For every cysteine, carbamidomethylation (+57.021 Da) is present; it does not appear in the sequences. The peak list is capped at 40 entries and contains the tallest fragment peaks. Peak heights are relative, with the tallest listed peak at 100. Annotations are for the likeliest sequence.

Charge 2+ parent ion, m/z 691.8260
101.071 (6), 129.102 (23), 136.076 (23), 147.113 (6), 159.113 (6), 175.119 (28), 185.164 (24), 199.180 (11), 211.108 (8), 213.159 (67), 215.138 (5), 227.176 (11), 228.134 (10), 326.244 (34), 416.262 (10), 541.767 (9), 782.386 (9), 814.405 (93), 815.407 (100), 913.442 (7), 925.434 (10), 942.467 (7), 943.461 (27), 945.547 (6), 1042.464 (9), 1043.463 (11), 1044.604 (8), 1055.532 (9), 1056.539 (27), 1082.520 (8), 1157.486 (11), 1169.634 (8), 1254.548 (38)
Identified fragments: {"imm Y": 136.076, "y1": 175.119, "y6": 782.386, "y7": 913.442, "y8": 1042.464, "y8 isotope": 1043.463, "y9": 1157.486, "y10": 1254.548}
Peptide: KPDEMYAMLER
P(correct): 99%
Chemical formula: C59H95N15O19S2 | Calculated monoisotopic mass: 1381.6370 Da | Precursor mass error: +0.3 ppm | Matched intensity: 20% | Order not shown by the fragments: Y6-E10

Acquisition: Digestion protease: trypsin. Instrument = Q Exactive.